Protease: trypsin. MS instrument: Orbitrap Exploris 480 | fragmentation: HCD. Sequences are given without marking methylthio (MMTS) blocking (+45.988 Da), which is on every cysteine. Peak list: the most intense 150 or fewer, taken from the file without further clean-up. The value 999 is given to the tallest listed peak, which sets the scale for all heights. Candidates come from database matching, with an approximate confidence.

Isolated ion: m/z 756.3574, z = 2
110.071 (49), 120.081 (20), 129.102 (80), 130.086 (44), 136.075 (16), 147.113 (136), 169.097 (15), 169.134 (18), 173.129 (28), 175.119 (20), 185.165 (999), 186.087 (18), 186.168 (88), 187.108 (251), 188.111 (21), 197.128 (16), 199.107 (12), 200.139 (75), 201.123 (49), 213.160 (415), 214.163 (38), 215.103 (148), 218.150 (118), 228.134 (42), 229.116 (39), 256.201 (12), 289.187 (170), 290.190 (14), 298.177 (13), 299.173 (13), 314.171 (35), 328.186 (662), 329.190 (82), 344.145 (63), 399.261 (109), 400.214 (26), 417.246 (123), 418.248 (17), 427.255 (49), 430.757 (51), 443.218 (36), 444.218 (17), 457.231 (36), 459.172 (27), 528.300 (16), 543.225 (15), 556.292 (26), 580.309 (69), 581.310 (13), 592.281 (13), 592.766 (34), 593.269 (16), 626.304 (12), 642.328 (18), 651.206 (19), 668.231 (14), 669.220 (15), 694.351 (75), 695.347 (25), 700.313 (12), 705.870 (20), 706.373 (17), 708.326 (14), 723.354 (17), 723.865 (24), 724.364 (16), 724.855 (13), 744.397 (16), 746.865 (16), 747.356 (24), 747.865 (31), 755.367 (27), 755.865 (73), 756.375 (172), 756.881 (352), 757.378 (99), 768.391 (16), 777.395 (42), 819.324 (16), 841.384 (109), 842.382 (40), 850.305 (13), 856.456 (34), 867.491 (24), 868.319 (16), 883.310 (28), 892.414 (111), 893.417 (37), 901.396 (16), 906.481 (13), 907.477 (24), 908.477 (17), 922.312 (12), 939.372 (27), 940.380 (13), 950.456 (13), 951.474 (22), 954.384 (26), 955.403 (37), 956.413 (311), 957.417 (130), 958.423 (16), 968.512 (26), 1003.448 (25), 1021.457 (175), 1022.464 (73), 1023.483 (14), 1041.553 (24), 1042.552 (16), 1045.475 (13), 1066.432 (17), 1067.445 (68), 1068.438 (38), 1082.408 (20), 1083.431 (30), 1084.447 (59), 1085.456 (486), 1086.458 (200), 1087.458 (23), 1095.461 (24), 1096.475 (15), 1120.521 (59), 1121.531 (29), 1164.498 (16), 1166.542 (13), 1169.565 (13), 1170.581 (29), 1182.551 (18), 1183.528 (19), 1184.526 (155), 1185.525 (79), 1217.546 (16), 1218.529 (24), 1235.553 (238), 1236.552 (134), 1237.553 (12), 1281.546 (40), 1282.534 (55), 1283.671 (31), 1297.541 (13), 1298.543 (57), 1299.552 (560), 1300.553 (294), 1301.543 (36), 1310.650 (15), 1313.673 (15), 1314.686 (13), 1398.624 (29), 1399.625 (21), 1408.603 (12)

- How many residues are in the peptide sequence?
  Its length is 13 residues.

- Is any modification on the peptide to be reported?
  Yes, the peptide carries oxidation on M7.

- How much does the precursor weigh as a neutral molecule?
  A neutral mass of 1510.700 Da follows from (m/z − 1.00728) × 2.

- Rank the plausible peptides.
  LVDVEDM[Oxidation]NYQAAK, probability 0.99

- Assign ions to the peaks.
  129.10: y1-H2O, 130.09: y1-NH3, 136.08: imm(Y), 147.11: y1, 185.17: a2, 186.17: a2 13C, 187.11: internal VD-CO, 188.11: internal VD-CO 13C, 200.14: y2-H2O, 201.12: y2-NH3, 213.16: b2, 214.16: b2 13C, 215.10: internal VD, 218.15: y2, 289.19: y3, 290.19: y3 13C, 314.17: internal VDV, 328.19: b3, 329.19: b3 13C, 344.15: internal DVE, 399.26: a4, 400.21: y4-NH3, 417.25: y4, 418.25: y4 13C, 427.26: b4, 459.17: internal DVED, 528.30: a5, 556.29: b5, 580.31: y5, 581.31: y5 13C, 592.77: y10^2, 593.27: y10^2 13C, 694.35: y6, 747.36: prec-H2O^2, 841.38: y7, 842.38: y7 13C, 892.41: y8-CH4SO, 893.42: y8-CH4SO 13C, 956.41: y8, 957.42: y8 13C, 958.42: y8 13C2, 1021.46: y9-CH4SO, 1022.46: y9-CH4SO 13C, 1067.45: y9-H2O, 1085.46: y9, 1086.46: y9 13C, 1087.46: y9 13C2, 1095.46: b9, 1120.52: y10-CH4SO, 1121.53: y10-CH4SO 13C, 1184.53: y10, 1185.53: y10 13C, 1235.55: y11-CH4SO, 1236.55: y11-CH4SO 13C, 1237.55: y11-CH4SO 13C2, 1281.55: y11-H2O, 1282.53: y11-NH3, 1299.55: y11, 1300.55: y11 13C, 1398.62: y12, 1399.63: y12 13C

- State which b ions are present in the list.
  b2, b3, b4, b5 and b9.